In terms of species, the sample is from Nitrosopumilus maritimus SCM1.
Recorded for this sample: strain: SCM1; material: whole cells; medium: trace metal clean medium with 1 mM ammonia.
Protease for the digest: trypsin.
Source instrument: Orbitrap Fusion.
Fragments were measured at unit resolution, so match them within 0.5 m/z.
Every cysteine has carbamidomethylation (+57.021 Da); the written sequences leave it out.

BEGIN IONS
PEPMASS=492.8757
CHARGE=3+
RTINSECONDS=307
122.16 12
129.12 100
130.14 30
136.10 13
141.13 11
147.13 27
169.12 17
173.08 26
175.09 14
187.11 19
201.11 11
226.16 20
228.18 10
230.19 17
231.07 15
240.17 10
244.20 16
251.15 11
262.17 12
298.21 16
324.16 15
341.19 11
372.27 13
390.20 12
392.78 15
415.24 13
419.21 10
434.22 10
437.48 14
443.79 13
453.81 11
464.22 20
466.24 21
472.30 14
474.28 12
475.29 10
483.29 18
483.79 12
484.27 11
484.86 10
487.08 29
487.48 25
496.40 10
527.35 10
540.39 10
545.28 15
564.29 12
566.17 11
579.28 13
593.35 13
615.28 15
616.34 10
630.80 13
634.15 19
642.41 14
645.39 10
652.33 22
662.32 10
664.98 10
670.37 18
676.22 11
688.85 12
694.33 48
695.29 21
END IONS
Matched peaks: 147.13 = y1 | 262.17 = y2 | 464.22 = y4 | 579.28 = y5 | 694.33 = y6 | 324.16 = b3 | 670.37 = b7 | 129.12 = y1-H2O | 244.20 = y2-H2O | 676.22 = y6-H2O | 695.29 = y6 M+1
Proposed peptides:
- DHAGTTSIDDSDDK, almost certain, 99%
Mods: none; Molecular formula: C57H89N17O29; Calculated monoisotopic mass: 1475.6012 Da; Mass error: +2.7 ppm; Share of listed intensity explained: 29%; Bonds covered: 7 of 13; From protein: histidine kinase (Nmar_1076, A9A4J4); Location: 605-618; Taxon: Nitrosopumilus maritimus; Observed mass: 1475.605 Da